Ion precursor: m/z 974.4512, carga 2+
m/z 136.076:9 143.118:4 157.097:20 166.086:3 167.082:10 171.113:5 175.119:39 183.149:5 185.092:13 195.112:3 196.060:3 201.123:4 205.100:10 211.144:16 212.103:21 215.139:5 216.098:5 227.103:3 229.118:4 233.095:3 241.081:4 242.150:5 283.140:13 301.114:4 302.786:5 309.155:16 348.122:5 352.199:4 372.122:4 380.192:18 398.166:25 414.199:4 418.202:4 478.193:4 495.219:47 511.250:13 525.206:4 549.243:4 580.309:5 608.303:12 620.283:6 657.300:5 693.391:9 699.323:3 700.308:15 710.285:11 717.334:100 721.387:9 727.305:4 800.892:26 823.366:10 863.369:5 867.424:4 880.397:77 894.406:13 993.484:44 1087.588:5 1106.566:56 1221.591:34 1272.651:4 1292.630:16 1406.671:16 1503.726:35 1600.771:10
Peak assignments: 175.119 = y1, 418.202 = y3, 549.243 = y4, 620.283 = y5, 717.334 = y6, 880.397 = y7, 993.484 = y8, 1106.566 = y9, 1221.591 = y10, 1292.630 = y11, 1406.671 = y12, 1503.726 = y13, 1600.771 = y14, 800.892 = y14++, 233.095 = b2, 348.122 = b3, 727.305 = b7, 699.323 = y6-H2O, 700.308 = y6-NH3, 863.369 = y7-NH3, 710.285 = b7-NH3, 205.100 = a2, 195.112 = internal-PP, 201.123 = internal-DL-CO, 212.103 = internal-PN, 229.118 = internal-DL, 283.140 = internal-PNA, 301.114 = internal-NAD, 309.155 = internal-PPN, 380.192 = internal-PPNA, 398.166 = internal-PNAD, 414.199 = internal-NADL, 495.219 = internal-PPNAD, 511.250 = internal-PNADL, 608.303 = internal-PPNADL, 136.076 = imm(Y)
Likeliest peptide: TMDPPNADLIYPAMQDR (very strong)
Mods: none | Chemical formula: C83H130N22O28S2 | Theoretical neutral mass: 1946.8866 Da | Precursor error: +0.6 ppm | Bonds covered: 14 of 16 | Measured neutral mass: 1946.888 Da | Cleavage: one end was not made by the enzyme | Residues the ladder does not order: T1-M2, Q15-D16

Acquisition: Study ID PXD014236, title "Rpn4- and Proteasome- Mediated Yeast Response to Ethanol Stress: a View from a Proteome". Sample: Saccharomyces cerevisiae. Sample conditions: medium: YPD. Protein digestion was performed with trypsin. Which instrument? Q Exactive HF.